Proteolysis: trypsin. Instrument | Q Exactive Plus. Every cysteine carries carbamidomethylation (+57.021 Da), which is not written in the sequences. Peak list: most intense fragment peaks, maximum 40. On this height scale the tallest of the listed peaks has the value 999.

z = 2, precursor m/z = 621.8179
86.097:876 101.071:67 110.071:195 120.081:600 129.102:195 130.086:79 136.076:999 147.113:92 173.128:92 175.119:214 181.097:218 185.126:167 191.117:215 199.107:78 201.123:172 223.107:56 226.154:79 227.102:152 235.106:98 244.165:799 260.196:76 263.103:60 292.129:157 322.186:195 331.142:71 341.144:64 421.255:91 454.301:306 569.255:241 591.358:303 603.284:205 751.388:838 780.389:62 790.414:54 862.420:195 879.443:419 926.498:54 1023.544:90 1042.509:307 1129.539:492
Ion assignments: y1 (175.12) | y2 (322.19) | y3 (421.26) | y5 (591.36) | y6 (751.39) | y7 (879.44) | y8 (1042.51) | y9 (1129.54) | b2 (201.12) | y7-17 (862.42) | a2 (173.13) | int YQ (292.13) | int CGL (331.14) | imm L/I (86.10) | imm Q (101.07) | imm F (120.08) | imm Y (136.08)
Candidate peptides:
1) ISYQCGLVFR | high, 99%
PTMs: only the fixed ones | Elemental formula: C56H87N15O15S | Error: -1.2 ppm | Matched intensity: 63% | Cleavages seen: 8 of 9 | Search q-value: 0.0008 | Neutral mass: 1241.621 Da | Residues whose order the peaks leave open: G6-L7